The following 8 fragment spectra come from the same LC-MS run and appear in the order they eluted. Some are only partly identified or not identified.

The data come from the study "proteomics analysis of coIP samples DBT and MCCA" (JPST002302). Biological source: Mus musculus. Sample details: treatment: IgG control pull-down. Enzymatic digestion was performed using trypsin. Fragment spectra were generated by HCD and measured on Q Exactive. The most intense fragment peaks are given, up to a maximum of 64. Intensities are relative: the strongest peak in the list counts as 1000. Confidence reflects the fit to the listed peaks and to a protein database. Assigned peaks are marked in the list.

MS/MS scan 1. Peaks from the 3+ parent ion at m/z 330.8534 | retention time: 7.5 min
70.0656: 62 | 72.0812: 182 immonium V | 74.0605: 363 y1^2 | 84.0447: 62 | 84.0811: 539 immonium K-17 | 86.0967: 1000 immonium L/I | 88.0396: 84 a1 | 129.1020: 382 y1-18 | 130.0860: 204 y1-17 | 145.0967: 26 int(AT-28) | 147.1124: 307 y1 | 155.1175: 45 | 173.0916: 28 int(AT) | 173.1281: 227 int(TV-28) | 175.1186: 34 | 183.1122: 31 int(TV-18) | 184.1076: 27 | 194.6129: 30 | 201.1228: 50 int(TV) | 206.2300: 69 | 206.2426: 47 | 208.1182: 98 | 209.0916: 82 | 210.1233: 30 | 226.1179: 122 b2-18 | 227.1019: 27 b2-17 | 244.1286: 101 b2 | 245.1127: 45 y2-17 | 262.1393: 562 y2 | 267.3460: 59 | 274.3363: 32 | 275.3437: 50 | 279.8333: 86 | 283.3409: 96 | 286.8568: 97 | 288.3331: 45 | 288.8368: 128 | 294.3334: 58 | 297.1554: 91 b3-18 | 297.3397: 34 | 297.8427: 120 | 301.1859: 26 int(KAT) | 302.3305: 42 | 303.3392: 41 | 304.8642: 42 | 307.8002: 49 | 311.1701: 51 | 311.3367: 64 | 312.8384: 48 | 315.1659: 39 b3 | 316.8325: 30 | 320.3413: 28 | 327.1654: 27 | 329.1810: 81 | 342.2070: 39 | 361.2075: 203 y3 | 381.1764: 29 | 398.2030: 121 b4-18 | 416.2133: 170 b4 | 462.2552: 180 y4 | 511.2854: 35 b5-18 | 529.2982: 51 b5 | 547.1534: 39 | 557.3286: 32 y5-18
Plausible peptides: {"DKATLTVDK": "very likely"}
Formula: C42H75N11O16; Mass error: -1.0 ppm

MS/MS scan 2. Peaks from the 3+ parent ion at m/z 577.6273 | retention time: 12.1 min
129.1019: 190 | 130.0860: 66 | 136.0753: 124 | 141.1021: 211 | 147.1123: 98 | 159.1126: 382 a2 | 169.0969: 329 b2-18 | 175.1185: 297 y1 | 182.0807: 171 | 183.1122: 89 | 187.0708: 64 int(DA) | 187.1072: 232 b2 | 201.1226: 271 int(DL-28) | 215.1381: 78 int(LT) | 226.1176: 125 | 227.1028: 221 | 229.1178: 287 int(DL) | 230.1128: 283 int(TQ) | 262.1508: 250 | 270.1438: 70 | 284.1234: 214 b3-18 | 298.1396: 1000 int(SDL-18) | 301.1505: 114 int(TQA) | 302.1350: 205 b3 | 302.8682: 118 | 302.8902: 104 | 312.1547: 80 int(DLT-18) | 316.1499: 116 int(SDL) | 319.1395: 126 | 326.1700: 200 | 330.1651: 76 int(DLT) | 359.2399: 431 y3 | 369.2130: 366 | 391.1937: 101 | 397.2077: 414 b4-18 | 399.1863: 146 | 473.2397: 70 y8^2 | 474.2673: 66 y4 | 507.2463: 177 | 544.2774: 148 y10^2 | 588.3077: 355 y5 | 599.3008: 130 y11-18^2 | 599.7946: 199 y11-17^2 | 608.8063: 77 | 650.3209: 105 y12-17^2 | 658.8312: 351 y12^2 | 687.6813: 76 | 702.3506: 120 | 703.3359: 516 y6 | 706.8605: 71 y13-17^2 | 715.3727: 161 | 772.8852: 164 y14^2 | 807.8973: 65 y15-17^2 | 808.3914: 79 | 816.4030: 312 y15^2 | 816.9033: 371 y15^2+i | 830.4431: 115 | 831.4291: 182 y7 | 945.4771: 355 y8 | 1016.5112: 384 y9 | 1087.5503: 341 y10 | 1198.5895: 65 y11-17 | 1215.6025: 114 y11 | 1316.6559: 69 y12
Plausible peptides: {"VSDLTQAANKN(+0.98)NDALR": "very likely", "VSDLTQAAN(+0.98)KNNDALR": "long shot"}
Positional isomers that this scan does not fully resolve.
Formula: C70H119N23O28; Mass error: +0.3 ppm

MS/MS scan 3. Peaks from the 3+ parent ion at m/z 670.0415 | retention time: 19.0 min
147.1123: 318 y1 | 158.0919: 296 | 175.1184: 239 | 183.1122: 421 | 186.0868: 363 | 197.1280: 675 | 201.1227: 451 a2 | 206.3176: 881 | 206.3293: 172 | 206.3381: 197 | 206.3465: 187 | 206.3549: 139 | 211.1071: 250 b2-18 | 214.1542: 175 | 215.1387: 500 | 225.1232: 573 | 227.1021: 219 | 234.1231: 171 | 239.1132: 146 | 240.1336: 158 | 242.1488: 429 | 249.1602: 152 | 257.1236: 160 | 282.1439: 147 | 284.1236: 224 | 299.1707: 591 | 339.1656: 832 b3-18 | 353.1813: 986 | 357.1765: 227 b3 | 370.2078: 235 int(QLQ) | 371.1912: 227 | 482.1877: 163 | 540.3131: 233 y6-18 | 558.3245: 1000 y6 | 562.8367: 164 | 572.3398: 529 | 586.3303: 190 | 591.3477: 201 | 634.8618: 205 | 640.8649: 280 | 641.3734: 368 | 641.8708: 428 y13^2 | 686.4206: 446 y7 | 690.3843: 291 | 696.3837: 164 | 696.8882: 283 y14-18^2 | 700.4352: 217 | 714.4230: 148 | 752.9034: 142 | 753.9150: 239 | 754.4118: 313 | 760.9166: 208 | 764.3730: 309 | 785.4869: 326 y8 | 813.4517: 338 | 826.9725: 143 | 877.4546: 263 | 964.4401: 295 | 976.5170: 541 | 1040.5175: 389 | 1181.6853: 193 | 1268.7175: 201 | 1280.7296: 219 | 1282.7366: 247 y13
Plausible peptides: {"Q(+0.98)VQLQQPGTELVKPGASVK": "likely"}

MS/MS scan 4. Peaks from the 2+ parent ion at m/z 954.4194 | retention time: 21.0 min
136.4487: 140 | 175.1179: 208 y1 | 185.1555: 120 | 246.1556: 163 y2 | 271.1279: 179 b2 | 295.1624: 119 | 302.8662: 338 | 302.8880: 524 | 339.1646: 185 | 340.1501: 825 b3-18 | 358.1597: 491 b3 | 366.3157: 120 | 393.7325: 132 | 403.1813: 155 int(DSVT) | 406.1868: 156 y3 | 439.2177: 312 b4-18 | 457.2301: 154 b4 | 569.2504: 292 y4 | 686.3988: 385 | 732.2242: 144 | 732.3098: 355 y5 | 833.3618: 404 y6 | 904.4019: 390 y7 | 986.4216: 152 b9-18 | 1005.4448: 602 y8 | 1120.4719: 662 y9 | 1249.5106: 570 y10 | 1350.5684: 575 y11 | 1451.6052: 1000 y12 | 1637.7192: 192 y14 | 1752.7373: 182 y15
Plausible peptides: {"(+42.01)-LDSVTTEDTATYYC(+57.02)AR": "very likely"}
Formula: C80H122N20O32S; Mass error: -0.6 ppm

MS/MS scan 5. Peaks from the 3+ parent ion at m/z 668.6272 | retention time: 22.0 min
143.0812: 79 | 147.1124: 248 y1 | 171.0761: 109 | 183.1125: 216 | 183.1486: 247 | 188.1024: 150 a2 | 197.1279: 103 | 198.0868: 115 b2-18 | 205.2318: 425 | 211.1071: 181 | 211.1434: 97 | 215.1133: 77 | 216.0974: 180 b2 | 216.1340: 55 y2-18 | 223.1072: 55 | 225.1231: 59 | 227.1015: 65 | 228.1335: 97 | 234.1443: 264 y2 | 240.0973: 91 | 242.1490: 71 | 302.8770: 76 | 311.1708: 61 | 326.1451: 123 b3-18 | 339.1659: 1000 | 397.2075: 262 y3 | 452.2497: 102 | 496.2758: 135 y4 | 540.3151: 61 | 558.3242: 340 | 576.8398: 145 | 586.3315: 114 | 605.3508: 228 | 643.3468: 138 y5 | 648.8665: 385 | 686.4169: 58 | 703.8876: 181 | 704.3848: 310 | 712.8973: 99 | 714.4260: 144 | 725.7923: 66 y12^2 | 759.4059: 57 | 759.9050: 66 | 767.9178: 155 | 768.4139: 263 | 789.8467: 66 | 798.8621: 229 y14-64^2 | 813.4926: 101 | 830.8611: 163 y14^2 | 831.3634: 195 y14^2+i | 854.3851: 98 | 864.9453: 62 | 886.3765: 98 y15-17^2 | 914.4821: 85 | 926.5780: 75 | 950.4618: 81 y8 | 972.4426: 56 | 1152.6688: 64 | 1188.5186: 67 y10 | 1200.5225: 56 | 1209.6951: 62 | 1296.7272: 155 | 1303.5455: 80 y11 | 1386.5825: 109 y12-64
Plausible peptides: {"NTQPIM(+15.99)DTDGSYFVYSK and a sodium ion in place of a proton (+21.982 Da), position not fixed by the fragments": "very likely"}

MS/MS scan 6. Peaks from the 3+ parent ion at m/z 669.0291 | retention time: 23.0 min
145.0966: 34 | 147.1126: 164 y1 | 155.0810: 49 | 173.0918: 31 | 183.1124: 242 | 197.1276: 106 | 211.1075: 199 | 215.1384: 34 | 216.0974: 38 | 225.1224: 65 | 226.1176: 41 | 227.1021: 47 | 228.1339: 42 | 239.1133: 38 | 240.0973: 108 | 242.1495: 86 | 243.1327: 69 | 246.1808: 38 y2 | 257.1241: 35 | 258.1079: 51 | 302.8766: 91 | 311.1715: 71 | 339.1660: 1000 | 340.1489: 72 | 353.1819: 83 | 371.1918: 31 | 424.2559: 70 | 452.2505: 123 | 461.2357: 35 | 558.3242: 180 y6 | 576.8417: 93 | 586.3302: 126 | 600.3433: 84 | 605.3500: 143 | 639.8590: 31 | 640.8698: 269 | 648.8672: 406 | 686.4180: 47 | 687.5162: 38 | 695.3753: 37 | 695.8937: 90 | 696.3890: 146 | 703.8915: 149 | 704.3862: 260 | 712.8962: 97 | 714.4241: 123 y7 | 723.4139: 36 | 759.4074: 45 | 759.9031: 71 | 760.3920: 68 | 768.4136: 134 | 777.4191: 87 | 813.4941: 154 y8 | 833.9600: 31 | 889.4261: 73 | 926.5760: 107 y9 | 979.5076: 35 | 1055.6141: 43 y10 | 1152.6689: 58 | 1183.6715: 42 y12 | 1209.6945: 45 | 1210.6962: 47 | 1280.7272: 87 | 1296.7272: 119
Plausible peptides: {"QAYLQQSGAELVRPGASVK selected as M+3": "likely", "Q(+0.98)AYLQQSGAELVRPGASVK selected as M+2": "long shot"}
The extra dalton could be deamidation or an isotope peak.

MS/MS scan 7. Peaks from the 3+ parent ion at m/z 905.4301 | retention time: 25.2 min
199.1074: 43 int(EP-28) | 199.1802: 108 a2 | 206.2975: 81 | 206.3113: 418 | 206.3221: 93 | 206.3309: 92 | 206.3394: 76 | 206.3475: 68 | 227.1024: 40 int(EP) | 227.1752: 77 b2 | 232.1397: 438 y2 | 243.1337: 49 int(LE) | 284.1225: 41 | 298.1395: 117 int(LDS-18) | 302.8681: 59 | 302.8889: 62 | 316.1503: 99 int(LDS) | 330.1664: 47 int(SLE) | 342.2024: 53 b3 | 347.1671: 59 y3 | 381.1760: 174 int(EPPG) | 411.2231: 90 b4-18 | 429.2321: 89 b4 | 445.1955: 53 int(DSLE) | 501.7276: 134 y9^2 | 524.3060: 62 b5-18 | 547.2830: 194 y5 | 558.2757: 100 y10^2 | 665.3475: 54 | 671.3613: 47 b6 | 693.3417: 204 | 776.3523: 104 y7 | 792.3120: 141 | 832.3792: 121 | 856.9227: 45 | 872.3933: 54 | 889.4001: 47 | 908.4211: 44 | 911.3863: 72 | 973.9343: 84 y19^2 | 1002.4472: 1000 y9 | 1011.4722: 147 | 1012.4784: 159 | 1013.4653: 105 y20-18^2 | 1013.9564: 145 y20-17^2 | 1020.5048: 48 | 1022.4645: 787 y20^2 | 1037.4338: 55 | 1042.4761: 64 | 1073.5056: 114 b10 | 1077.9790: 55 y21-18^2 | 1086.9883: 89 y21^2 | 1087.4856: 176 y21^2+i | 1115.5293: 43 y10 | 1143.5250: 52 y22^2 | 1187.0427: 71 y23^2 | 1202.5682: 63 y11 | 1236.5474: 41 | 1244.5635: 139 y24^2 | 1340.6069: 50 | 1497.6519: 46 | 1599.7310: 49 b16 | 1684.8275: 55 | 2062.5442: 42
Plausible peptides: {"LLDSLEPPGEPGPSTSIPENDTVDGR and a sodium ion in place of a proton (+21.982 Da), position not fixed by the fragments": "very likely"}

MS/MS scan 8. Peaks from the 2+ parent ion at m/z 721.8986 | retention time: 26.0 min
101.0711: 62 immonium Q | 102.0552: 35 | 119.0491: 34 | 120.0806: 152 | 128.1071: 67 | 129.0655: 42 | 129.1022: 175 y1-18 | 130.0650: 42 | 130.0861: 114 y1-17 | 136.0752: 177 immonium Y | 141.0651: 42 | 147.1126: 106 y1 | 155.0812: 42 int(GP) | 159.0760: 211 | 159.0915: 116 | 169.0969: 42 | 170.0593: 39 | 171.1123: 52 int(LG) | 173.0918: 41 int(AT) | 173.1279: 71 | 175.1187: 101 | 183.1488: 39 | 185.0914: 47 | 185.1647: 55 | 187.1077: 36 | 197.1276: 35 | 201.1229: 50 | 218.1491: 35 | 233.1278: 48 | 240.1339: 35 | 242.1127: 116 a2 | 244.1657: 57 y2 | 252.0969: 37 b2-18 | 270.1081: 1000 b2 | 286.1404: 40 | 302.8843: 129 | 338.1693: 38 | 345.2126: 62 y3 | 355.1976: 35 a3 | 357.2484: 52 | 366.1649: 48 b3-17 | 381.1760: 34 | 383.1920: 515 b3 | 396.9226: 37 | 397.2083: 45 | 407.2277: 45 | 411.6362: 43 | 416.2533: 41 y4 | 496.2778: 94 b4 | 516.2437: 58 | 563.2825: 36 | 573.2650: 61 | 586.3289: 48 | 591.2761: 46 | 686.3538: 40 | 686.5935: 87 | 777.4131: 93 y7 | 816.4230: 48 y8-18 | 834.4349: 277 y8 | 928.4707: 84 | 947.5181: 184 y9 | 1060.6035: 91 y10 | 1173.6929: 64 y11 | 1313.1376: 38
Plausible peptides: {"(+26.02)-DQLLLGPTYATPK": "very likely"}
Mass error: +0.7 ppm